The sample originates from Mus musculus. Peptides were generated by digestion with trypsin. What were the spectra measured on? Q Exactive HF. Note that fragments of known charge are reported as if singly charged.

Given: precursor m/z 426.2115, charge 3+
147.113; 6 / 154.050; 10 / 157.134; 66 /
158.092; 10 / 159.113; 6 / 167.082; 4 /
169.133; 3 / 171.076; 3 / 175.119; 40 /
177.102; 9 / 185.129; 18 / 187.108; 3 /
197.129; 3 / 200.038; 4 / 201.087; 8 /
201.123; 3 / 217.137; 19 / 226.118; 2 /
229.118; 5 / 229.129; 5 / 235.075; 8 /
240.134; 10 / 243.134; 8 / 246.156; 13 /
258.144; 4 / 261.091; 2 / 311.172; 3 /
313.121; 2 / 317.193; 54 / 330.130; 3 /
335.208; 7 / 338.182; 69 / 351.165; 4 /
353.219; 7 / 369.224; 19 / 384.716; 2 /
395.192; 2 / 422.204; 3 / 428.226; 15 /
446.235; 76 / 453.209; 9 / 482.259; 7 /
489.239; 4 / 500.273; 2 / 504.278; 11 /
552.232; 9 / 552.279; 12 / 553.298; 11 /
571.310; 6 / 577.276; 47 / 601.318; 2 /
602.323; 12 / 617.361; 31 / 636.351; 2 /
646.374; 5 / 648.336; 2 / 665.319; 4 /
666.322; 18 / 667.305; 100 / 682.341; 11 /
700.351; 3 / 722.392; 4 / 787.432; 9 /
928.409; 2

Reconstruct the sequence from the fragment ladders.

A precursor at m/z 426.2115 with charge 3+ means a neutral mass of 1275.613 Da.

The y series is read from the C-terminus and starts from water plus a proton (19.018):
y1 175.119: +156.101 = R
y2 246.156: +71.037 = A
y3 317.193: +71.037 = A
y4 446.235: +129.042 = E
y5 577.276: +131.041 = M
The last y ion falls 699.34 short of MH+, which corresponds to a gap of unknown composition

Here is the b series, read from the N-terminus and starting from a proton (1.007):
b2 258.144: +257.137 = perhaps E + K, or R + T (order unknown)
b4 500.273: +242.129 = perhaps E + L/I, or K + N (order unknown)
b5 571.310: +71.037 = A
b6 700.351: +129.041 = E

What the steps support is [257.137][242.129]AEMEAAR; they leave the rest open.

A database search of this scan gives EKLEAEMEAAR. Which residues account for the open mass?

The gap of 257.137 is EK, calculated 257.138.
The gap of 242.129 is LE, calculated 242.127.
Its calculated mass is 1275.613 Da, and the precursor gives 1275.613.

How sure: 99%
Peak annotations:
175.12 → y1+
246.16 → y2+
317.19 → y3+
446.24 → y4+
577.28 → y5+
258.14 → b2+
500.27 → b4+
571.31 → b5+
700.35 → b6+
158.09 → y1-NH3+
229.13 → y2-NH3+
428.23 → y4-H2O+
240.13 → b2-H2O+
353.22 → b3-H2O+
482.26 → b4-H2O+
553.30 → b5-H2O+
682.34 → b6-H2O+
330.13 → int. EAE